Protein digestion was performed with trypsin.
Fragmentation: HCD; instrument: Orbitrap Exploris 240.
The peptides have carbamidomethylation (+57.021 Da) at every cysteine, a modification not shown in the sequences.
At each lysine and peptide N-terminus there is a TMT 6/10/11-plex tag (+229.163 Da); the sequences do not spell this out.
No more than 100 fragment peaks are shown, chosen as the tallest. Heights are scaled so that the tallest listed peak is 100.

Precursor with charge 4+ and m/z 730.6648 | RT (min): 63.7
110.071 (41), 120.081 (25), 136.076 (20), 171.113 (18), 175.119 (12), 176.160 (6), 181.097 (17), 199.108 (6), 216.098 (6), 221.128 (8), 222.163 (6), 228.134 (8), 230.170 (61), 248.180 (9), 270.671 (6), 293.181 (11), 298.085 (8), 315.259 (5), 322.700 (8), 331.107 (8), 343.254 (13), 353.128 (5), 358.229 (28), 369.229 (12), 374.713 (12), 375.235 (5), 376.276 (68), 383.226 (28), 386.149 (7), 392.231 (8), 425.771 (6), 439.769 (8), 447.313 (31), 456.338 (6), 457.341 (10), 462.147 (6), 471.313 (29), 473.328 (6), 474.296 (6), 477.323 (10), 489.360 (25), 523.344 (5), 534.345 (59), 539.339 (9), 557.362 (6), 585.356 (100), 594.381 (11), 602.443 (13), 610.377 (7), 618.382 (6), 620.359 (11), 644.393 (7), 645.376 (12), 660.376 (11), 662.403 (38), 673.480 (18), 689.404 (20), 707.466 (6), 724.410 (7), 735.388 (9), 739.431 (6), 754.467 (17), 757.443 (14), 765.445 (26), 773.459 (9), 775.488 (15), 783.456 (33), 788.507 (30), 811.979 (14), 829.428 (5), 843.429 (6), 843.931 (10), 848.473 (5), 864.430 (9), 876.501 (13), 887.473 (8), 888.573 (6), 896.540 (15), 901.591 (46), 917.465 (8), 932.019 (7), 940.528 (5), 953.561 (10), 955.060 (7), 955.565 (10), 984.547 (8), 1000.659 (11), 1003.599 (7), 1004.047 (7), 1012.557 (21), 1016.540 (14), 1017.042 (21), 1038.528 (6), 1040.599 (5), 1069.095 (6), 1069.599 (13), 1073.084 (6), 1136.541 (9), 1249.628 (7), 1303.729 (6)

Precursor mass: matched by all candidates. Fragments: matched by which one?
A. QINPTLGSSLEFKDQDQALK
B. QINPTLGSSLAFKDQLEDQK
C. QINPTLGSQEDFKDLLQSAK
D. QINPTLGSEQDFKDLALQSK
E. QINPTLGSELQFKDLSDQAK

Result: C, QINPTLGSQEDFKDLLQSAK. Series b and y, matched ions: 12 for A, 12 for B, 22 for C, 18 for D and 12 for E.

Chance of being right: 99%
Explained peaks: [(120.081, "imm. F"), (171.113, "internal LG"), (181.097, "internal PT-H2O"), (199.108, "internal PT"), (216.098, "internal SQ"), (228.134, "internal IN"), (230.170, "tag ion"), (322.700, "y4-H2O(2+)"), (358.229, "b1"), (376.276, "y1"), (447.313, "y2"), (471.313, "b2"), (534.345, "y3"), (557.362, "a3"), (585.356, "b3"), (620.359, "internal DFK"), (644.393, "y4-H2O"), (645.376, "y4-NH3"), (662.403, "y4"), (735.388, "internal DFKD"), (754.467, "y9(2+)"), (765.445, "b5-H2O"), (775.488, "y5"), (783.456, "b5"), (811.979, "y10(2+)"), (876.501, "y11(2+)"), (888.573, "y6"), (896.540, "b6"), (932.019, "y12-NH3(2+)"), (940.528, "y12(2+)"), (953.561, "b7"), (1003.599, "y7"), (1004.047, "y14-NH3(2+)"), (1012.557, "y14(2+)"), (1016.540, "b14(2+)"), (1017.042, "b14(2+) isotope"), (1040.599, "b8"), (1069.095, "y15(2+)"), (1069.599, "y15(2+) isotope"), (1073.084, "b15(2+)")]